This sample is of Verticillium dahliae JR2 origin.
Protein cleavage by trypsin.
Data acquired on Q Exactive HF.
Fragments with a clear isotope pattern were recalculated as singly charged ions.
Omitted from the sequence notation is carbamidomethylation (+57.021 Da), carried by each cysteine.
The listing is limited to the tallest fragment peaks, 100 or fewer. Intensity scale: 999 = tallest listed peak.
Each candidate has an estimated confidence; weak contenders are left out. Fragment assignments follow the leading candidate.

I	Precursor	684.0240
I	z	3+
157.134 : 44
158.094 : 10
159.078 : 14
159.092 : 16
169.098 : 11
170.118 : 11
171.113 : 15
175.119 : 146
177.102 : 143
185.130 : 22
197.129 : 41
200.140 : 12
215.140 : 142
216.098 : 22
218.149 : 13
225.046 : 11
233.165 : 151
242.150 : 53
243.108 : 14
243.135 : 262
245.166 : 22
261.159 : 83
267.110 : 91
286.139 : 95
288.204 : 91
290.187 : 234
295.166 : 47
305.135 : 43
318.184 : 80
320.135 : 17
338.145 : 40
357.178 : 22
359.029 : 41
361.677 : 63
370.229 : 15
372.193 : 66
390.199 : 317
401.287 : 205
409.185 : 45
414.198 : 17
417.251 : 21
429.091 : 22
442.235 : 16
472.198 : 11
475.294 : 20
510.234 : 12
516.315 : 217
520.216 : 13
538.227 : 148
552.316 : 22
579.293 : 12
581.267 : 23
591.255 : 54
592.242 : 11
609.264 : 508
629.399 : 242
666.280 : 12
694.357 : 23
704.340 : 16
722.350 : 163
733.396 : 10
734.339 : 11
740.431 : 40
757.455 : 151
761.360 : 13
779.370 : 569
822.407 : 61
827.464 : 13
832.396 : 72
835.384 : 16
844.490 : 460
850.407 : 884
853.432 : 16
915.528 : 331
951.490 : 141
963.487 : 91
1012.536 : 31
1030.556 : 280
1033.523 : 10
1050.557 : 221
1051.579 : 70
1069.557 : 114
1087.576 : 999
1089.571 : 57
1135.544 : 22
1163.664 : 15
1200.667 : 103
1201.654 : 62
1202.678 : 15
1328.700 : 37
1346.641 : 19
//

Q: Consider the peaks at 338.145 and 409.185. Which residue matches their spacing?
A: Between the peaks lies a gap of 71.040, matching alanine (A), for which the residue mass is 71.037.

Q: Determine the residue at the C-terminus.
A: The residue is arginine (R).

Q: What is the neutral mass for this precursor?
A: The expression (m/z − 1.00728) × 3 evaluates to 2049.050 Da.

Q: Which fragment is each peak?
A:
- internal AL-CO, 157.134
- y1-NH3, 158.094
- internal AS, 159.078
- internal LG, 171.113
- y1, 175.119
- internal AL, 185.130
- internal SQ, 216.098
- internal QL, 242.150
- b2, 267.110
- internal LGD, 286.139
- y2, 288.204
- b6²⁺, 305.135
- b3-H2O, 320.135
- b3, 338.145
- internal QLD, 357.178
- b7²⁺, 361.677
- y6-H2O²⁺, 370.229
- y3, 401.287
- b4, 409.185
- a5, 510.234
- y4, 516.315
- b5-H2O, 520.216
- b5, 538.227
- a6, 581.267
- b6-H2O, 591.255
- b6, 609.264
- y5, 629.399
- a7, 694.357
- b7-H2O, 704.340
- b7, 722.350
- y6-NH3, 740.431
- y6, 757.455
- b8-H2O, 761.360
- b8, 779.370
- a9, 822.407
- y7-NH3, 827.464
- b9-H2O, 832.396
- y7, 844.490
- b9, 850.407
- y8, 915.528
- b10, 963.487
- y9-H2O, 1012.536
- y9, 1030.556
- y10-H2O, 1069.557
- y10, 1087.576
- b12, 1135.544
- y11, 1200.667

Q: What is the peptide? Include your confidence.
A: HEAAEALGALGDASQLDILR
Certainty: 0.99

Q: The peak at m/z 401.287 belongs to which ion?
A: That's y3 at m/z 401.287, in other words the last 3 residues (ILR), charge 1+.

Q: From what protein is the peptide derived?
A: Deoxyhypusine hydroxylase (LIA1, A0A2J8CUX3), residues 106 to 125.